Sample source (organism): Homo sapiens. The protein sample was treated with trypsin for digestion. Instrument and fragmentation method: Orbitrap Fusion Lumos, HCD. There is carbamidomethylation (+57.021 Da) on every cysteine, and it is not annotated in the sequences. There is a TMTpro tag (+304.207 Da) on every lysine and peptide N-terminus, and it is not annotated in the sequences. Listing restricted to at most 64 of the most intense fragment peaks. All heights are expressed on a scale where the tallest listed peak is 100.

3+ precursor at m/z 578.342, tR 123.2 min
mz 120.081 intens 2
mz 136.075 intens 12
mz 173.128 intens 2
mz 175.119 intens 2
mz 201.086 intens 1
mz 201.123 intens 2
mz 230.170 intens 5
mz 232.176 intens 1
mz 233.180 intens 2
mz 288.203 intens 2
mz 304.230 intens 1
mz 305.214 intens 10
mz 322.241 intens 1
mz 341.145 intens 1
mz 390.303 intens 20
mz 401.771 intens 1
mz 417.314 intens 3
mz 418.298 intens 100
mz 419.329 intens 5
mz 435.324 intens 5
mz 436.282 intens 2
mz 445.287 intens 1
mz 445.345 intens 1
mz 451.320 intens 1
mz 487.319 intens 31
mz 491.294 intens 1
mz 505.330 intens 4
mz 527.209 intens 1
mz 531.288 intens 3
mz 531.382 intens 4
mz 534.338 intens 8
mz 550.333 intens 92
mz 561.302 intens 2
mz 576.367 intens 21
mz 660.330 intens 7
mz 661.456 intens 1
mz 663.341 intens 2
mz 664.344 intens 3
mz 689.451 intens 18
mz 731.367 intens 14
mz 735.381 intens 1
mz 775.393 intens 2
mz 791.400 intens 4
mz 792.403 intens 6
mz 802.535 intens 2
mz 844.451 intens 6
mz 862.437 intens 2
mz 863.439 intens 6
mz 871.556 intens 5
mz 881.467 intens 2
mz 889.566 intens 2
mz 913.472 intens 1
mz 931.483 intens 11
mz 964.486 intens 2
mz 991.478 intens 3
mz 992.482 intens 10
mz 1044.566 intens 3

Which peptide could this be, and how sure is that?
1) SLAILSLAENEIR (prob. 95%)

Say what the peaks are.
y1+ at 175.119 | y2+ at 288.203 | y4+ at 531.288 | y5+ at 660.330 | y6+ at 731.367 | y7+ at 844.451 | y8+ at 931.483 | y9+ at 1044.566 | b2+ at 505.330 | b3+ at 576.367 | b4+ at 689.451 | b5+ at 802.535 | b6+ at 889.566 | y8-H2O+ at 913.472 | b2-H2O+ at 487.319 | b6-H2O+ at 871.556 | a4+ at 661.456 | intact tag at 305.214

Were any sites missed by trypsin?
No site was missed.

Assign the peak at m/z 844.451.
For m/z 844.451, the assignment is y7+: the last 7 residues (LAENEIR), charge 1+.

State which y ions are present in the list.
y1, y2, y4, y5, y6, y7, y8 and y9.

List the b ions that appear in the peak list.
b2, b3, b4, b5 and b6.